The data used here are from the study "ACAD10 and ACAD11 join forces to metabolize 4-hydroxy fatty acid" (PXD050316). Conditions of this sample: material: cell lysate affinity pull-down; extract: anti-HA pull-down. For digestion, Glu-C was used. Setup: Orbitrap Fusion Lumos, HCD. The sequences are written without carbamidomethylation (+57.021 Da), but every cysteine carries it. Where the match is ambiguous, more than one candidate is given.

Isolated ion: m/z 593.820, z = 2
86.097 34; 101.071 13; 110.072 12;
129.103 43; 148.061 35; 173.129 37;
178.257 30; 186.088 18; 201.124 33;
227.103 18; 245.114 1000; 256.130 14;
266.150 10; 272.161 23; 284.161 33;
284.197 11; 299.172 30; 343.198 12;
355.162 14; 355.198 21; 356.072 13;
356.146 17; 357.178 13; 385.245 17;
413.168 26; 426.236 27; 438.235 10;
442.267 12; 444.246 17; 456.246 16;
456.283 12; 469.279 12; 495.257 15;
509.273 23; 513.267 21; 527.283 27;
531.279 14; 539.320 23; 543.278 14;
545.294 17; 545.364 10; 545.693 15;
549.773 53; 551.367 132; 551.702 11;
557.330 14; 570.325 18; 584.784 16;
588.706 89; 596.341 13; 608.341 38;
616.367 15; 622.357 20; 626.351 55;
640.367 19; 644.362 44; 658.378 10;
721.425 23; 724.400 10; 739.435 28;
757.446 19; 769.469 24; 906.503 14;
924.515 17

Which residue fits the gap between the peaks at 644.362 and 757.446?
The peaks are 113.084 apart, matching leucine or isoleucine (L/I) with residue mass 113.084.

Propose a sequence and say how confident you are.
  VTTATGLLGQPE: 99%

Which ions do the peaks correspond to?
  245.114 y2
  626.351 b7-H2O
  644.362 b7
  173.129 a2
  148.061 y1
  86.097 immonium L/I
  284.161 b3-H2O
  201.124 b2
  299.172 LGQ internal
  739.435 b8-H2O
  413.168 y4-NH3
  272.161 TGL internal
  513.267 b6-H2O
  355.198 b4-H2O
  757.446 b8
  227.103 y2-H2O
  186.088 GQ internal
  356.146 y3-NH3
  385.245 TGLL internal
  924.515 b10-H2O
  456.246 b5-H2O
  616.367 a7
  531.279 b6
  543.278 y5
  355.162 y3-H2O
  101.071 immonium Q
  343.198 ATGL internal
  284.197 GLL internal